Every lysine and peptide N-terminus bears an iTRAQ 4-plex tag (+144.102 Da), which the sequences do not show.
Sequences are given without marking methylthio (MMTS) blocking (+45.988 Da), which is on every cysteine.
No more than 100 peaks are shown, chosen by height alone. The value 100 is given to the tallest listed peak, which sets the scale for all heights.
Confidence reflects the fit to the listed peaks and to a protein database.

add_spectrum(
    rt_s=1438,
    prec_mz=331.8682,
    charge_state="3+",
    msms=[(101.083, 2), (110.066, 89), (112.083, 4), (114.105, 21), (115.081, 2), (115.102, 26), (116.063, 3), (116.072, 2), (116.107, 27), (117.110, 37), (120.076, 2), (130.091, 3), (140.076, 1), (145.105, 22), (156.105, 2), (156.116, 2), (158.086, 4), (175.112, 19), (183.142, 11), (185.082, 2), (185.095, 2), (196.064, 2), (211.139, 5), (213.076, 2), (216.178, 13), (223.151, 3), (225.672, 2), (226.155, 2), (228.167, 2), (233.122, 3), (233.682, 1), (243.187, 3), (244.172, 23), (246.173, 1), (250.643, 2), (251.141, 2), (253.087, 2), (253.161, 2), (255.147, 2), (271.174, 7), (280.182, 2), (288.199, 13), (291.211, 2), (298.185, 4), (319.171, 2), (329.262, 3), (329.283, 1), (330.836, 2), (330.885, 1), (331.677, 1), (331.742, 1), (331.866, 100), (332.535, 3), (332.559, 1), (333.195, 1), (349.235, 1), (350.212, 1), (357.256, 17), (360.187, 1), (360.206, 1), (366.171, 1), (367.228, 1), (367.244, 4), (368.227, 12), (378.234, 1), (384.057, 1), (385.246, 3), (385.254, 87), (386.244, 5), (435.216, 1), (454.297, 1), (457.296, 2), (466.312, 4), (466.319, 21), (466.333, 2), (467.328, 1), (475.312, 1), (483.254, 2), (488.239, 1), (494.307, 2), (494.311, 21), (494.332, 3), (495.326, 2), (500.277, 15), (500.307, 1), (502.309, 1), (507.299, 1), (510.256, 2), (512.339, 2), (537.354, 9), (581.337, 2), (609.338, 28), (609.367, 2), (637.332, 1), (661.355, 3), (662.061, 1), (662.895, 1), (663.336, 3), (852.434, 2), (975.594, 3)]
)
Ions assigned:
288.199: y2 +IR
385.254: y3 +P
500.277: y4 +D
250.643: y4(2+)
637.332: y5 +H
319.171: y5(2+)
244.172: b1 +V
357.256: b2 +L
494.311: b3 +H
609.338: b4 +D
271.174: y2-NH3
367.244: y3-H2O
368.227: y3-NH3
483.254: y4-NH3
216.178: a1
329.262: a2
466.319: a3
331.866: p(3+)
366.171: internal LHD
114.105: reporter ion
115.102: reporter ion
116.107: reporter ion
117.110: reporter ion
Shortlist:
1. VLHDPIR - 95%
Backbone bonds with an ion: 5 of 6; From protein: Alkaline/neutral invertase CINV1 (CINV1, Q9LQF2); Observed mass: 992.583 Da

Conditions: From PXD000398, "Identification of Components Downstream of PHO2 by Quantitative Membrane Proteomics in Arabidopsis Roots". Material from Arabidopsis thaliana was analysed. Experimental condition: material: root; fraction: SCX fraction 48. Proteolysis: trypsin. Which instrument? TripleTOF 5600.